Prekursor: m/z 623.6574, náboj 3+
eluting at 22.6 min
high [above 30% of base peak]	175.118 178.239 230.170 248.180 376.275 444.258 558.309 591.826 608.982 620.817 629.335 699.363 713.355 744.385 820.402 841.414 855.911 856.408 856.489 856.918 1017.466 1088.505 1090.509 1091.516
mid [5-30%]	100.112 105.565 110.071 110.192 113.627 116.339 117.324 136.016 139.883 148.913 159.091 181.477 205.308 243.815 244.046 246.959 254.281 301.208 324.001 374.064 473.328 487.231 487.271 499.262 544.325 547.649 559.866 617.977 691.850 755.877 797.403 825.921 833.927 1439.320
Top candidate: (tmt)-EQAWQRPDGQPATR (99%)
Mods: a TMT 6/10/11-plex tag on the N-terminus
Theoretical neutral mass: 1867.9492 Da
Mass error: +0.6 ppm
Bonds covered: 10 of 13
Protein: Heparan sulfate proteoglycan 2 (HSPG2, A0ABI8AJX6)
Residues: 1078-1091
Taxon: Felis catus
Precursor neutral mass: 1867.950 Da
Peaks accounted for: imm(W) 159.09; y1 175.12; intact tag 230.17; y4 444.26; b2 487.27; y9(2+) 499.26; b3 558.31; precursor-NH3(3+) 617.98; b8(2+) 620.82; y6 629.34; y12(2+) 691.85; b10(2+) 713.36; b4 744.39; y13(2+) 755.88; b12(2+) 797.40; y8 841.41

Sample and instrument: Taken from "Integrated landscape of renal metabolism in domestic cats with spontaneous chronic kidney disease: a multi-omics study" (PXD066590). The biological source of the sample is Felis catus. The sample: material: kidney medulla. The peptides come from proteins digested with trypsin. The instrument in this experiment was Orbitrap Fusion Lumos.